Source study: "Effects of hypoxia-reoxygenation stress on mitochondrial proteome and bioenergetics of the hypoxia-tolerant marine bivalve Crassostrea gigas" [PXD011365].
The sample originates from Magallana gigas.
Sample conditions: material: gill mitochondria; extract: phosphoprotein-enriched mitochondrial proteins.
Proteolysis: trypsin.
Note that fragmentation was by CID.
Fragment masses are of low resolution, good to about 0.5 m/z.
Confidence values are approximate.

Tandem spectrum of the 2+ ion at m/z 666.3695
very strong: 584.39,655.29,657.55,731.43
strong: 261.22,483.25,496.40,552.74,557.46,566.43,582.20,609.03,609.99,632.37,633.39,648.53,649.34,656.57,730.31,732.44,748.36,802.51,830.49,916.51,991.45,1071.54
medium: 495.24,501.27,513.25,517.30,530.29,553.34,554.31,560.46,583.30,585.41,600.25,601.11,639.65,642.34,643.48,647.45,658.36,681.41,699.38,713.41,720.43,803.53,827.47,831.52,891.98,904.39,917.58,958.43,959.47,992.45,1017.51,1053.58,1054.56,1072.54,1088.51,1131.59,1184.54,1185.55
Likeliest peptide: LSGGTNFAPLINK
Reliability: firm
Elemental formula: C60H98N16O18
Precursor error: -0.0 ppm
Matched intensity: 43%
Cleavages seen: 10 of 12
Residues the ladder does not order: P9-L10
Interpreted peaks:
- 261.22: y2
- 584.39: y5
- 655.29: y6
- 802.51: y7
- 916.51: y8
- 1017.51: y9
- 1131.59: y11
- 609.99: y12^2+
- 530.29: b6
- 748.36: b8
- 958.43: b10
- 1071.54: b11
- 1185.55: b12
- 513.25: b6-17
- 730.31: b8-18
- 827.47: b9-18
- 1053.58: b11-18
- 566.43: y11^2+ or y5-18
- 657.55: parent-18^2+
- 585.41: y5 M+1
- 803.53: y7 M+1
- 917.58: y8 M+1
- 1072.54: b11 M+1